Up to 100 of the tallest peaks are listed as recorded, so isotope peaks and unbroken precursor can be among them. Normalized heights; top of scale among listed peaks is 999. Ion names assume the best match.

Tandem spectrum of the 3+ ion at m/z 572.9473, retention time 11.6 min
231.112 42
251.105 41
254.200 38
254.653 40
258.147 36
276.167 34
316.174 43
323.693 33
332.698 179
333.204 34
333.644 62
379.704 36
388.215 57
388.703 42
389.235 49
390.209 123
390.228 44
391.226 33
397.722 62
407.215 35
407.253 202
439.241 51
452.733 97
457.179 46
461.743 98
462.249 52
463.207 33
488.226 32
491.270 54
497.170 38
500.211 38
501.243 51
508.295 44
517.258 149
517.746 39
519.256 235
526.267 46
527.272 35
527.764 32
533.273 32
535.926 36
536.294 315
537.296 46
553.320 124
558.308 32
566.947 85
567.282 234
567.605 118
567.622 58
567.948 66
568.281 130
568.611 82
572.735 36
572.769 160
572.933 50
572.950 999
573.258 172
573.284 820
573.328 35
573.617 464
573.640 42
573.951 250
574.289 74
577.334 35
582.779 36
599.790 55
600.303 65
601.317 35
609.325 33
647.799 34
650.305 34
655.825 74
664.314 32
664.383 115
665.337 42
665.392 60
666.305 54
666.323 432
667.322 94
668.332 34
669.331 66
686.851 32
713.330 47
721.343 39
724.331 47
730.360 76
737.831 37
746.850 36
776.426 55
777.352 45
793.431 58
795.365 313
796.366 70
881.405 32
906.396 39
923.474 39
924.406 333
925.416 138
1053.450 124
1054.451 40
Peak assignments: 258.15 is int EK, 276.17 is y2, 323.69 is b5-H2O++, 332.70 is b5++, 388.22 is b6-H2O++, 388.70 is b6-NH3++, 389.24 is b3-H2O, 390.21 is y3, 390.23 is b3-NH3, 407.25 is b3, 452.73 is b7-H2O++, 461.74 is b7++, 462.25 is b7++ M+1, 501.24 is y4-H2O, 517.26 is b8-H2O++, 517.75 is b8-NH3++, 519.26 is y4, 526.27 is b8++, 536.29 is b4, 537.30 is b4 M+1, 566.95 is parent-H2O+++, 567.28 is parent-NH3+++, 567.62 is parent-NH3+++ M+1, 572.95 is parent+++, 573.28 is parent+++ M+1, 573.62 is parent+++ M+2, 573.95 is parent+++ M+3, 599.79 is b9++, 664.31 is b10++, 664.38 is b5, 665.39 is b5 M+1, 666.32 is y5, 667.32 is y5 M+1, 721.34 is b11++, 724.33 is y11++, 777.35 is y6-H2O, 793.43 is b6, 795.37 is y6, 796.37 is y6 M+1, 906.40 is y7-H2O, 924.41 is y7, 925.42 is y7 M+1, 1053.45 is y8, 1054.45 is y8 M+1
Interpretation: RIHEKEEEFENTR, 99%
Chemical formula: C72H113N23O26 | Precursor mass error: -1.5 ppm | Explained intensity: 70% | Cleavages seen: 10 of 12 | Observed mass: 1715.820 Da | Order taken from the database: R1-I2, T12-R13

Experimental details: The sample material stems from Adineta vaga. Conditions of this sample: material: whole animal soluble protein extract. Digestion protease: trypsin. MS/MS acquired on timsTOF Pro.